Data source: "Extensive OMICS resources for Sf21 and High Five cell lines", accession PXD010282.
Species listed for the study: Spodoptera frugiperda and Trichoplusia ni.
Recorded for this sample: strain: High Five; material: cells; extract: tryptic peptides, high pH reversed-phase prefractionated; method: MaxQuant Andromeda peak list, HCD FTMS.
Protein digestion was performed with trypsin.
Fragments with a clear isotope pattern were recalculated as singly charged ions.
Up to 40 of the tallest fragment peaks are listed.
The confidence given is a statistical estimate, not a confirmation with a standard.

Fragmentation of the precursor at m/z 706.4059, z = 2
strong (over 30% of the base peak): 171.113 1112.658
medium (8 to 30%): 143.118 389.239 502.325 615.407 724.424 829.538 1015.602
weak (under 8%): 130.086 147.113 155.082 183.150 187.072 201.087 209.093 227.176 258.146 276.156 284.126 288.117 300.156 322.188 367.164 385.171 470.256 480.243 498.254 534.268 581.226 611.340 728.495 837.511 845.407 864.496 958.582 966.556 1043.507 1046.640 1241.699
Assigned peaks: y1 +K = 147.11, y2 +E = 276.16, y3 +L = 389.24, y4 +L = 502.33, y5 +L = 615.41, y6 +I = 728.50, y7 +T = 829.54, y8 +E = 958.58, y9 +G = 1015.60, y10 +P = 1112.66, y11 +E = 1241.70, b2 +VA = 171.11, b3 +E = 300.16, y1-NH3 = 130.09, y2-H2O = 258.15, a2 = 143.12, PG internal = 155.08, GE internal = 187.07, AE internal = 201.09, IL internal = 227.18, EPG internal = 284.13, GET internal = 288.12, PGET internal = 385.17, PGETI internal = 498.25, PGETIL internal = 611.34
Sequence: VAEPGETILLLEK [0.99]
Molecular formula: C64H110N14O21; Calculated monoisotopic mass: 1410.7970 Da; Precursor error: +0.2 ppm; Intensity explained: 83%; Backbone bonds with an ion: 11 of 12; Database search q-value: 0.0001; Species: Trichoplusia ni; Observed mass: 1410.797 Da; Order not shown by the fragments: V1-A2